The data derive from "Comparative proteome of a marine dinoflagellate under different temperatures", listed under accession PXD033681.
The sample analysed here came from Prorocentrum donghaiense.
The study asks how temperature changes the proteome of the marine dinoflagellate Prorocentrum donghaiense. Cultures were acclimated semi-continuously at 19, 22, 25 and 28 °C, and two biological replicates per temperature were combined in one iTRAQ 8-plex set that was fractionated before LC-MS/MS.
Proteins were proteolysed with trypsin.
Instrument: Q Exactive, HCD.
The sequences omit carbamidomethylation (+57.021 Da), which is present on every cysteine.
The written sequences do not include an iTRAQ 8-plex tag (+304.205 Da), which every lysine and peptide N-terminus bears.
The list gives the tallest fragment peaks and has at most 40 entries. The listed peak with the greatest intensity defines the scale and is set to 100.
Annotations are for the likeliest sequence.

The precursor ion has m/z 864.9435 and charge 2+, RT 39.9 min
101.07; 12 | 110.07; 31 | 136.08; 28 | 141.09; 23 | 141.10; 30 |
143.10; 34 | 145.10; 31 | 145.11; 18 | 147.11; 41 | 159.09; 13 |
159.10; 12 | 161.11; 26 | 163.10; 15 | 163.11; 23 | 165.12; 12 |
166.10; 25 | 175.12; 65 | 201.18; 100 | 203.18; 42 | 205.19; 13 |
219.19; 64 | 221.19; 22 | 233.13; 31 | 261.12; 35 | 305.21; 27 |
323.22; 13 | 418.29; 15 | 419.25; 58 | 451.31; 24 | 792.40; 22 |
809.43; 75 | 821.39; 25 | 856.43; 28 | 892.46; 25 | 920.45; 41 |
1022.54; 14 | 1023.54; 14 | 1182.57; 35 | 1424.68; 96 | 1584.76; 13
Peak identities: 101.07 -> immonium Q | 136.08 -> immonium Y | 175.12 -> y1 | 305.21 -> cleaved tag | 419.25 -> b1 | 792.40 -> y6-NH3 | 809.43 -> y6 | 821.39 -> b5 | 856.43 -> precursor-NH3++ | 892.46 -> a6 | 920.45 -> b6 | 1022.54 -> y9 | 1023.54 -> y9 isotope | 1182.57 -> y10
Match: NQCGGVPYLFNR
Estimated confidence: 0.99
Next best: none
Elemental formula: C69[13C]7H117N22[15N]O21S; Calculated monoisotopic mass: 1727.8720 Da; Explained intensity: 37%; From protein: Uncharacterized protein (PCOR1329_LOCUS60406, A0ABN9VUB9); Position in protein: 88-99; Residues whose order the peaks leave open: P7-N11